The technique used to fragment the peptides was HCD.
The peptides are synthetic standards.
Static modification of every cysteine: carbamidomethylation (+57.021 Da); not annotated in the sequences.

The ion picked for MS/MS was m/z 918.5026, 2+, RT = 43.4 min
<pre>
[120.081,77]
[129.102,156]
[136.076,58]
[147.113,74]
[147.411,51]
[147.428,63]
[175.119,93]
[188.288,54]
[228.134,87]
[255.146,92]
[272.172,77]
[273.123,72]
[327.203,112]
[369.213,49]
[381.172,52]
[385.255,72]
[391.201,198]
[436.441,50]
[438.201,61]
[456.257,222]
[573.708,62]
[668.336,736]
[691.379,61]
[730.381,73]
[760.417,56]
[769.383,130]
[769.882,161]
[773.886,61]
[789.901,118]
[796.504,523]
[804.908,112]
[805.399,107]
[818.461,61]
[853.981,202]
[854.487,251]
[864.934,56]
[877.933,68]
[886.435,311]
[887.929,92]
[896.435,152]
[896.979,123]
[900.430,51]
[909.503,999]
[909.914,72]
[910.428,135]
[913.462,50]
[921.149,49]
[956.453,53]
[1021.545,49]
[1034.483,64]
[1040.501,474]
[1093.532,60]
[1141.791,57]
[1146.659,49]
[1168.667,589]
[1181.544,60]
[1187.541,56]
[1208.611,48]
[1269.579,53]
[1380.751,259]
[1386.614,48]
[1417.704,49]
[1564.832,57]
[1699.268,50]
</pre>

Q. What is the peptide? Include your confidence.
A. EAVRPDGSLDIQGILPR (prob. 99%)

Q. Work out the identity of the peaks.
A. 175.119 y1, 255.146 y2-NH3, 272.172 y2, 385.255 y3, 456.257 b4, 668.336 b6, 760.417 y14-NH3++, 796.504 y7, 818.461 y15++, 853.981 y16++, 854.487 y16++ 13C, 909.503 p-H2O++, 1040.501 b10, 1168.667 y11, 1380.751 y13, 1564.832 b15

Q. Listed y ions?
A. y1, y2, y3, y7, y11, y13, y15 and y16.

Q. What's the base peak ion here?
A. The ion observed at m/z 909.503 is p-H2O++. It represents the whole peptide after loss of water.

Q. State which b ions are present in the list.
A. b4, b6, b10 and b15.

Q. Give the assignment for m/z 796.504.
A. Ion y7 is the peak at m/z 796.504: the last 7 residues (IQGILPR), charge 1+.